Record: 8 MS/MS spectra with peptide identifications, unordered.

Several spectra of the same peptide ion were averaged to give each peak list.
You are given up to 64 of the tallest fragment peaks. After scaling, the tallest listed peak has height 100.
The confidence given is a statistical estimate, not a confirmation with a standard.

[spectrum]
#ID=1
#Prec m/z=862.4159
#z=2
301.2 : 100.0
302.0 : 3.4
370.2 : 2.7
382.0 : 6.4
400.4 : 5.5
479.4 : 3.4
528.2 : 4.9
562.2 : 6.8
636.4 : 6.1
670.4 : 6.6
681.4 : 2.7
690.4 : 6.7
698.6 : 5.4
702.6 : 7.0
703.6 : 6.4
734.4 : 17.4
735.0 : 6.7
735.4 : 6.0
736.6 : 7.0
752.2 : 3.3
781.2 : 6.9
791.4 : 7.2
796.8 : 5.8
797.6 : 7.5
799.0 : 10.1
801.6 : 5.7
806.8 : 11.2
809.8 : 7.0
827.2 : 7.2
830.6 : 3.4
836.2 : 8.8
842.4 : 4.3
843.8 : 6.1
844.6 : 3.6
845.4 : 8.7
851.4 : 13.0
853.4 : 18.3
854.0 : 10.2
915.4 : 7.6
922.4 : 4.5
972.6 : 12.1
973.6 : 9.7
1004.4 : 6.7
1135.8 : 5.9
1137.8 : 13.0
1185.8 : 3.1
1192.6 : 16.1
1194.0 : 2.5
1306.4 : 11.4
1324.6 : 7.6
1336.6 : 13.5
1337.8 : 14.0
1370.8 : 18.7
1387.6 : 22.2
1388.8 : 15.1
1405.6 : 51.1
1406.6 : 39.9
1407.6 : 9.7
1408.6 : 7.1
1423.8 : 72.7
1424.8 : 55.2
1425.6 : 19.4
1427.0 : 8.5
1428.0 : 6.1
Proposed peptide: TAGSAGSGYGGGVSSGAVPGK (0.99)
Elemental formula: C71H114N22O28
Calculated monoisotopic mass: 1722.8173 Da
Cleavages seen: 8 of 20
Peaks accounted for:
* 301.2 = y3
* 370.2 = b5-H2O
* 400.4 = y4
* 528.2 = y6
* 734.4 = b9-H2O
* 752.2 = b9
* 791.4 = b10-H2O
* 801.6 = y9
* 853.4 = parent-H2O++
* 915.4 = y11
* 972.6 = y12
* 1004.4 = b13-H2O
* 1192.6 = y14
* 1306.4 = b17-H2O
* 1324.6 = b17
* 1336.6 = y16
* 1405.6 = b18-H2O
* 1406.6 = b18-H2O M+1
* 1423.8 = b18
* 1424.8 = b18 M+1

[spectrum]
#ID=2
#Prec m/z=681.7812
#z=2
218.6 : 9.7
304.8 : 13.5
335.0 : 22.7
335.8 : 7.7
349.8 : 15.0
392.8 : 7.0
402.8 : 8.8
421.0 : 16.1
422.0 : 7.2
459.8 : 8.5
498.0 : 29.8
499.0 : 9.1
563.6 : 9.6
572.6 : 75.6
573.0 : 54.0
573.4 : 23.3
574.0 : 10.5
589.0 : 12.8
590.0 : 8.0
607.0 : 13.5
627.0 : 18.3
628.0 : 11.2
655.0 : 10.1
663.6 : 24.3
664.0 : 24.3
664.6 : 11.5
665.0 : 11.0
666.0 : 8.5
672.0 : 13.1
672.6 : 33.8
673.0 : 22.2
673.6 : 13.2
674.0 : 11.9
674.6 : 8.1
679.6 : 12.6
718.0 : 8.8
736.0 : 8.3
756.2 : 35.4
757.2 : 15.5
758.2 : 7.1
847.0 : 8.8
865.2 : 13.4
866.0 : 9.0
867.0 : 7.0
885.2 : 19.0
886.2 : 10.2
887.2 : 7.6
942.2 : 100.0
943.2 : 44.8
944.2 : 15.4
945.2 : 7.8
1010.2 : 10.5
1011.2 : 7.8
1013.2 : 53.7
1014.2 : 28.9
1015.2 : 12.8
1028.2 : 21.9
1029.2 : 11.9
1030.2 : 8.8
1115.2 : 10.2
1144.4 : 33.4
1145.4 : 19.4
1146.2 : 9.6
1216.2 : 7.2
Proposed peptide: SMMAGEEEYSTK (0.99)
Elemental formula: C55H87N13O23S2
Calculated monoisotopic mass: 1361.5479 Da
Cleavages seen: 10 of 11
Peaks accounted for:
* 335.0 = y3
* 349.8 = b3
* 421.0 = b4
* 498.0 = y4
* 499.0 = y4 M+1
* 572.6 = y10++
* 589.0 = b6-H2O
* 607.0 = b6
* 627.0 = y5
* 672.6 = parent-H2O++
* 718.0 = b7-H2O
* 736.0 = b7
* 756.2 = y6
* 757.2 = y6 M+1
* 865.2 = b8
* 885.2 = y7
* 886.2 = y7 M+1
* 942.2 = y8
* 943.2 = y8 M+1
* 1010.2 = b9-H2O
* 1013.2 = y9
* 1014.2 = y9 M+1
* 1028.2 = b9
* 1029.2 = b9 M+1
* 1115.2 = b10
* 1144.4 = y10
* 1145.4 = y10 M+1
* 1216.2 = b11

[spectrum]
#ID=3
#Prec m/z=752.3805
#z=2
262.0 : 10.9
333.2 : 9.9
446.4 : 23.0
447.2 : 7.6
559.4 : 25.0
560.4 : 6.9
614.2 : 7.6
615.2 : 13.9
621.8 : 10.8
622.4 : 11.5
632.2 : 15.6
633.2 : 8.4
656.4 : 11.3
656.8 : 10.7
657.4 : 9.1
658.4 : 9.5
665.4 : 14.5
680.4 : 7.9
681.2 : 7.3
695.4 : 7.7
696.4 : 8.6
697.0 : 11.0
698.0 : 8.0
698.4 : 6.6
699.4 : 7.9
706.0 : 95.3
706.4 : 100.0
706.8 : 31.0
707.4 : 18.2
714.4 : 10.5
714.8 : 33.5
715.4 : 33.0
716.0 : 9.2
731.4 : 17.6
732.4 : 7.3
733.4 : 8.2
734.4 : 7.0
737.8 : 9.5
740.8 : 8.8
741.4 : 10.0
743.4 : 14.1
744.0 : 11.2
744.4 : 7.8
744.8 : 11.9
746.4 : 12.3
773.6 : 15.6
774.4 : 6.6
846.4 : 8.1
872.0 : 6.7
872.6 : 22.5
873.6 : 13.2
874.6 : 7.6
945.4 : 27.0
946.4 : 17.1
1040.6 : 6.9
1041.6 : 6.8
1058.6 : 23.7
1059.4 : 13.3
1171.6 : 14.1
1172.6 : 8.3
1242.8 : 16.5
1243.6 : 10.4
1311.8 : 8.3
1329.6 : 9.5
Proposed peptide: STDDNVVDVILASVG (0.99)
Elemental formula: C63H106N16O26
Calculated monoisotopic mass: 1502.7464 Da
Cleavages seen: 8 of 14
From protein: Coatomer subunit gamma-2 (copg2, Q9PUE4)
Peaks accounted for:
* 262.0 = y3
* 333.2 = y4
* 446.4 = y5
* 447.2 = y5 M+1
* 559.4 = y6
* 560.4 = y6 M+1
* 614.2 = b6-H2O
* 615.2 = b6-NH3
* 632.2 = b6
* 633.2 = b6 M+1
* 658.4 = y7
* 714.4 = b7-NH3
* 731.4 = b7
* 732.4 = b7 M+1
* 743.4 = parent-H2O++
* 773.6 = y8
* 774.4 = y8 M+1
* 846.4 = b8
* 872.6 = y9
* 873.6 = y9 M+1
* 945.4 = b9
* 946.4 = b9 M+1
* 1040.6 = b10-H2O
* 1058.6 = b10
* 1059.4 = b10 M+1
* 1171.6 = b11
* 1172.6 = b11 M+1
* 1242.8 = b12
* 1311.8 = b13-H2O
* 1329.6 = b13

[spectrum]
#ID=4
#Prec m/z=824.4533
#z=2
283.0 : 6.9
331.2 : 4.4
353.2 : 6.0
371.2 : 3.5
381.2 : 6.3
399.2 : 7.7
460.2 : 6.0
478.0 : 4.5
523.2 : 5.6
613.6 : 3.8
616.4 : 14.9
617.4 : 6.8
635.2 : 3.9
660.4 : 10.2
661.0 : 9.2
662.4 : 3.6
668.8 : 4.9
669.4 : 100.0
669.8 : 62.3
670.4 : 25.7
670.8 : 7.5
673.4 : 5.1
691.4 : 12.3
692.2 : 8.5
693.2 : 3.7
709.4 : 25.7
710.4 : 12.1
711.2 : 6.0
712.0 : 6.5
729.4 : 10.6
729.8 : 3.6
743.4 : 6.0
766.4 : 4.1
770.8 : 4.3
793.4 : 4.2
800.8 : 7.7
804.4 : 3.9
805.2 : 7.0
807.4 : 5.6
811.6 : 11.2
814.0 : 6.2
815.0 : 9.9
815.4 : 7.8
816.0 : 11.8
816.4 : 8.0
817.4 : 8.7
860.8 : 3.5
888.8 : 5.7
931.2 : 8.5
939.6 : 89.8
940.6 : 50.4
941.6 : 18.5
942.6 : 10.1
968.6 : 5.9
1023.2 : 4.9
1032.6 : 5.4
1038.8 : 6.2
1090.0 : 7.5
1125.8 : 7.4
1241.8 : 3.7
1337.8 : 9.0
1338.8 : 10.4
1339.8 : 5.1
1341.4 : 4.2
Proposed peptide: YFPDSVPLIGVEALK (0.99)
Elemental formula: C79H122N16O22
Calculated monoisotopic mass: 1646.8920 Da
Cleavages seen: 8 of 14
From protein: Kynurenine 3-monooxygenase (kmo, Q1RLY6)
Peaks accounted for:
* 331.2 = y3
* 460.2 = y4
* 523.2 = b4
* 616.4 = y6
* 617.4 = y6 M+1
* 660.4 = y13-H2O++
* 669.4 = y13++
* 691.4 = b6-H2O
* 709.4 = b6
* 710.4 = b6 M+1
* 729.4 = y7
* 939.6 = y9
* 940.6 = y9 M+1
* 1032.6 = b9
* 1038.8 = y10
* 1125.8 = y11
* 1337.8 = y13

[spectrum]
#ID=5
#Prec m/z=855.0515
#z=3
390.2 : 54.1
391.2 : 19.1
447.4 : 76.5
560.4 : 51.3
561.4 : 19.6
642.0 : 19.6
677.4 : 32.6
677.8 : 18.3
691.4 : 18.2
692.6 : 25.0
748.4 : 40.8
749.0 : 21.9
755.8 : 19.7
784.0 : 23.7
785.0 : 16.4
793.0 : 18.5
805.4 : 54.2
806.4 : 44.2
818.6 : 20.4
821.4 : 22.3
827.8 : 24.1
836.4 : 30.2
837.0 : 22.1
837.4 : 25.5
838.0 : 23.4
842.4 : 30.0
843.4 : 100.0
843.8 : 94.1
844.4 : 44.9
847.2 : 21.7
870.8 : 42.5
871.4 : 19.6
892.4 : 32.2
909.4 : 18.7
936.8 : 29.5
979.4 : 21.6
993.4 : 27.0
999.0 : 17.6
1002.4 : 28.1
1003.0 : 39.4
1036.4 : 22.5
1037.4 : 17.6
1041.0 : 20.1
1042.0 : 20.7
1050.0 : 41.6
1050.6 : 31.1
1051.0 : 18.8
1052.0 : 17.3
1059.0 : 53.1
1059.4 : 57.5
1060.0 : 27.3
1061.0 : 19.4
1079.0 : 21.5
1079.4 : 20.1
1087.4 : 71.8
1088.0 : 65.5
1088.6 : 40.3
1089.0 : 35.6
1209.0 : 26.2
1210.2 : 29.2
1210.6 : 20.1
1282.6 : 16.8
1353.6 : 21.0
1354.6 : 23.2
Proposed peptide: VSSAGM[Oxidation]GSGAGGSFLASSGSSGGMLGNEK (0.90)
Elemental formula: C102H167N31O42S2
Calculated monoisotopic mass: 2562.1326 Da
Cleavages seen: 14 of 28
Peaks accounted for:
* 390.2 = y3
* 391.2 = y3 M+1
* 560.4 = y5
* 561.4 = y5 M+1
* 642.0 = b15++
* 677.4 = b16++
* 691.4 = y6
* 748.4 = y7
* 784.0 = b19-H2O++
* 793.0 = b19++
* 805.4 = y8
* 821.4 = b10
* 836.4 = b20++
* 843.4 = y18++
* 892.4 = y9
* 936.8 = b23++
* 979.4 = y10 or y22++
* 993.4 = b24-H2O++
* 999.0 = y23-H2O++
* 1002.4 = b24++
* 1036.4 = y11
* 1037.4 = y11 M+1
* 1050.0 = b25-H2O++
* 1059.4 = b25++
* 1087.4 = b26++
* 1209.0 = b28++
* 1210.6 = y13
* 1282.6 = b15
* 1353.6 = b16

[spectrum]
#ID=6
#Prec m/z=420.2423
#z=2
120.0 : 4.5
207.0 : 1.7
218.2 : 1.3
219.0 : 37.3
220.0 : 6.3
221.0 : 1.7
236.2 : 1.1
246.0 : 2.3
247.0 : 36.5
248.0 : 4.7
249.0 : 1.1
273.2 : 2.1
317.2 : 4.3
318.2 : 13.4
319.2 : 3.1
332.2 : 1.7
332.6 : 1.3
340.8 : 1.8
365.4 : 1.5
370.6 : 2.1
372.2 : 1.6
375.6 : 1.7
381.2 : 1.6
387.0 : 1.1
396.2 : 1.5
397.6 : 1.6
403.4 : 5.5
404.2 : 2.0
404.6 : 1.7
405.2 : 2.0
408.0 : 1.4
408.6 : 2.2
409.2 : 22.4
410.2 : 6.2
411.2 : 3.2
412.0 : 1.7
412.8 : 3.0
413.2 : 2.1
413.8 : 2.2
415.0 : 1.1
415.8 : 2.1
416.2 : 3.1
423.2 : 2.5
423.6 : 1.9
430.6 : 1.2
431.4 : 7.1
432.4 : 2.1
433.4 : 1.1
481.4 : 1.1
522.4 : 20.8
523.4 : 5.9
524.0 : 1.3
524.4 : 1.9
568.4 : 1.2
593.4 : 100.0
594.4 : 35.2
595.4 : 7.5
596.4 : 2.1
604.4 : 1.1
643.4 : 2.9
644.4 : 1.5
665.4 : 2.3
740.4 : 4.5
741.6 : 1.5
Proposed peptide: VFALYAR (0.99)
Elemental formula: C41H62N10O9
Calculated monoisotopic mass: 838.4701 Da
Cleavages seen: 5 of 6
Peaks accounted for:
* 120.0 = imm F
* 219.0 = a2
* 247.0 = b2
* 318.2 = b3
* 409.2 = y3
* 410.2 = y3 M+1
* 413.2 = b4-H2O
* 431.4 = b4
* 432.4 = b4 M+1
* 522.4 = y4
* 523.4 = y4 M+1
* 593.4 = y5
* 665.4 = b6
* 740.4 = y6
* 741.6 = y6 M+1

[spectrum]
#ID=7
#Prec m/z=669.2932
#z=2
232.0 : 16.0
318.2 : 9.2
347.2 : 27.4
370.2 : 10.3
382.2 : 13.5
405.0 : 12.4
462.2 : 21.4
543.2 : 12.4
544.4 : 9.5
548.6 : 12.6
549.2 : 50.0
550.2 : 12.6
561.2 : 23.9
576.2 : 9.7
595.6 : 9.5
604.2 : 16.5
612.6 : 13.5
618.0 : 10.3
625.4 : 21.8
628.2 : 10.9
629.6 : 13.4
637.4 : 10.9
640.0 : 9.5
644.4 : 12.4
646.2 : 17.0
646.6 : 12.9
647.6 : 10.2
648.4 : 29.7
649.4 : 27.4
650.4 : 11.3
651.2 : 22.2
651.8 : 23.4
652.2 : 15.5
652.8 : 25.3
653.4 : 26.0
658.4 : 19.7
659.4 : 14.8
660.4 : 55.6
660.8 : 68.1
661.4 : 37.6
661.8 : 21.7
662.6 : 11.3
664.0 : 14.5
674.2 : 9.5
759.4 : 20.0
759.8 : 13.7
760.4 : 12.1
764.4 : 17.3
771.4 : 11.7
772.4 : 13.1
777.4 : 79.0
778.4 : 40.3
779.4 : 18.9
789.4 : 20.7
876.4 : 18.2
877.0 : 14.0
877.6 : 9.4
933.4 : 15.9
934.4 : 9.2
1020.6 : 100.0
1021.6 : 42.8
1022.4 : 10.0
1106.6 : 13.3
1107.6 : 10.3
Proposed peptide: WMSGVEVSDDGR (0.99)
Elemental formula: C55H84N16O21S
Calculated monoisotopic mass: 1336.5718 Da
Cleavages seen: 7 of 11
Peaks accounted for:
* 318.2 = b2
* 347.2 = y3
* 462.2 = b4 or y4
* 543.2 = b5-H2O
* 549.2 = y5
* 550.2 = y5 M+1
* 561.2 = b5
* 648.4 = y6
* 660.4 = parent-H2O++
* 771.4 = b7-H2O
* 777.4 = y7
* 778.4 = y7 M+1
* 789.4 = b7
* 876.4 = y8 or b8
* 933.4 = y9
* 934.4 = y9 M+1
* 1020.6 = y10
* 1021.6 = y10 M+1
* 1106.6 = b10
* 1107.6 = b10 M+1

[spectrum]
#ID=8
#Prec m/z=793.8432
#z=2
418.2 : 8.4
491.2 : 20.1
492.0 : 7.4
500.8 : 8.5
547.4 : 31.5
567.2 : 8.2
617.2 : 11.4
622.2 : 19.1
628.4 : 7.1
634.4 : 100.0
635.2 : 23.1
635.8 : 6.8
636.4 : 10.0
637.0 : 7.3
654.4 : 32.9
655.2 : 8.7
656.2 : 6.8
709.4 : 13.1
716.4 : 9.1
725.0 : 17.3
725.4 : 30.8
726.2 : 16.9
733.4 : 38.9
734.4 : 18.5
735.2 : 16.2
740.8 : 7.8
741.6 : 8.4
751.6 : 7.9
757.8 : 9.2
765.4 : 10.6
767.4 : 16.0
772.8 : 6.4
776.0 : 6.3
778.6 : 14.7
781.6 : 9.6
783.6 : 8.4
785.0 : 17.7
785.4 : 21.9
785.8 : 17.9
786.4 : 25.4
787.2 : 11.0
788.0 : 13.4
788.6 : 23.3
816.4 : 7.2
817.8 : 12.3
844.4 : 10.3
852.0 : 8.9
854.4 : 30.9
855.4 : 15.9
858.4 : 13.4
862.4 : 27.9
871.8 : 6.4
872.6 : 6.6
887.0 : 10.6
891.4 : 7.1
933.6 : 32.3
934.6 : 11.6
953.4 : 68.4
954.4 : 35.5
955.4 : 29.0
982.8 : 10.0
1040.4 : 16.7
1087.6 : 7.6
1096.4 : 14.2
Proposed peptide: Q[Gln->pyro-Glu]TMFYAEVSEENR (0.99)
Elemental formula: C68H99N17O25S
Calculated monoisotopic mass: 1585.6719 Da
Cleavages seen: 7 of 12
Peaks accounted for:
* 418.2 = y3
* 491.2 = b4
* 547.4 = y4
* 634.4 = y5
* 654.4 = b5
* 716.4 = y6-NH3
* 725.4 = b6
* 733.4 = y6
* 734.4 = y6 M+1
* 785.0 = parent-H2O++
* 844.4 = y7-H2O
* 854.4 = b7
* 855.4 = b7 M+1
* 862.4 = y7
* 933.6 = y8
* 934.6 = y8 M+1
* 953.4 = b8
* 954.4 = b8 M+1
* 1040.4 = b9
* 1096.4 = y9

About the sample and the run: Origin (species): Danio rerio. Method used for fragmentation: CID. The fragment scans are low resolution (about ±0.5 m/z).